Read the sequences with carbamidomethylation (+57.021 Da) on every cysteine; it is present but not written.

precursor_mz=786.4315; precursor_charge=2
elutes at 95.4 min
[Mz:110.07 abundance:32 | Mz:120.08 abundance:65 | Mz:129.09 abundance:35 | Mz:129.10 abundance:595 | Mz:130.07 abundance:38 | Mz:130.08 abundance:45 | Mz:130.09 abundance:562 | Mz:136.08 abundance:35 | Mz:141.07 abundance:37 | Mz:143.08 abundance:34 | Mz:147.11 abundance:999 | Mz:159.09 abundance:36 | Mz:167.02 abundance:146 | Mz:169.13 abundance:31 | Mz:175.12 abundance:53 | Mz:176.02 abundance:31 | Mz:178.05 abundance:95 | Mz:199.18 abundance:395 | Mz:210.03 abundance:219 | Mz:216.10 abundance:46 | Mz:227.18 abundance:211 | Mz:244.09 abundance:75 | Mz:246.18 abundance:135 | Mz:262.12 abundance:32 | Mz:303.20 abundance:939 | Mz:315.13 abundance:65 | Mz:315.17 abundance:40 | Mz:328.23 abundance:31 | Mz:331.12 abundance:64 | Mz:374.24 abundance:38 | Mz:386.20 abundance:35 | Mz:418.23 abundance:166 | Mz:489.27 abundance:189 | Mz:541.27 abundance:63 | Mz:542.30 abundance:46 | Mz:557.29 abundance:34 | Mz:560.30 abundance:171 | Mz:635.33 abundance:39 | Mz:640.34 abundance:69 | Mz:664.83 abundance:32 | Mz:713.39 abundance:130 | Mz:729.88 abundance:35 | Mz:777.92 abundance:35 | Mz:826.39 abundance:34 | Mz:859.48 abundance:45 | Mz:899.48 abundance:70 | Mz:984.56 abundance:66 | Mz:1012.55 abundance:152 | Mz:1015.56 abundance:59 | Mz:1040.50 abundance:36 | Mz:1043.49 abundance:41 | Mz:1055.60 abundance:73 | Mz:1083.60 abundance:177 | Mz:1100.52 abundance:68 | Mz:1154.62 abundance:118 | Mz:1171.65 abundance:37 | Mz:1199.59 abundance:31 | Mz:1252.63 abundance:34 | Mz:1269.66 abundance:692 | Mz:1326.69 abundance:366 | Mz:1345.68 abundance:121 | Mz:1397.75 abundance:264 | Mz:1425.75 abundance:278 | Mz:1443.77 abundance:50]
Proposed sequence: LLTNDRWLAADGVK
Probability: 99%
Other possibilities: n/a
PTMs: none
Elemental formula: C70H114N20O21
Error: +1.1 ppm
Bond coverage: 12 of 13
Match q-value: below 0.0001
Protein match: Uncharacterized protein (LtaPh_0304900, A0A640KCT2)
Precursor neutral mass: 1570.848 Da
Order not fixed by the main ion series: N4-D5
Marked peaks: 147.11 = y1 | 246.18 = y2 | 303.20 = y3 | 418.23 = y4 | 489.27 = y5 | 560.30 = y6 | 859.48 = y8 | 1015.56 = y9 | 1345.68 = y12 | 729.88 = y13++ | 227.18 = b2 | 328.23 = b3 | 557.29 = b5 | 713.39 = b6 | 899.48 = b7 | 1012.55 = b8 | 1083.60 = b9 | 542.30 = b9++ | 1154.62 = b10 | 1269.66 = b11 | 635.33 = b11++ | 1326.69 = b12 | 1425.75 = b13 | 129.10 = y1-H2O | 130.09 = y1-NH3 | 664.83 = y12-NH3++ | 1252.63 = b11-NH3 | 199.18 = a2 | 984.56 = a8 | 1055.60 = a9 | 1397.75 = a13 | 777.92 = p-NH3++ | 143.08 = int AA | 216.10 = int TN | 244.09 = int ADG | 315.13 = int AADG | 331.12 = int TND | 159.09 = imm(W)

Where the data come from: The study's record names Leishmania tarentolae and Trypanosoma cruzi cruzi. Protease used: trypsin. Spectra were acquired by HCD fragmentation; the instrument was Q Exactive.